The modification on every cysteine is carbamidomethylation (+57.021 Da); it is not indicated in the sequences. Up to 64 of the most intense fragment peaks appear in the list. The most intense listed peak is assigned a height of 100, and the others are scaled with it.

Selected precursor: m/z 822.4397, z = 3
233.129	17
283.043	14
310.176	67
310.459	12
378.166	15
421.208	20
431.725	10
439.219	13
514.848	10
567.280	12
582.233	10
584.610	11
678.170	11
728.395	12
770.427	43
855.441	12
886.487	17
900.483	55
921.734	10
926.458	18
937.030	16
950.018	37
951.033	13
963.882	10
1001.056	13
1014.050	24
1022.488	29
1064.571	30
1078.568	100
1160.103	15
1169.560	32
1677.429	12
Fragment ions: b18++ = 1078.568, y2 = 310.176, b15++ = 900.483, b13++ = 770.427, b16++ = 950.018, b17++ = 1014.050, y3-H2O = 421.208, y7 = 926.458, b19++ = 1160.103, y3 = 439.219, b6 = 728.395, y4 = 567.280
ID: VTERLESLREVVQPYVQEYK (fairly confident)
Molecular formula: C110H177N29O35 | Monoisotopic mass: 2464.2962 Da | Neutral mass: 2464.297 Da | Order taken from the database: V1-E6, S7-Q13, P14-Y15

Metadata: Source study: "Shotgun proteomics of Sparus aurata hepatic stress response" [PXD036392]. The origin of the sample is Sparus aurata. Sample details: material: liver; trial: overcrowding; time: 54 days. Digestion of the proteins employed trypsin. Acquisition was done on Q Exactive.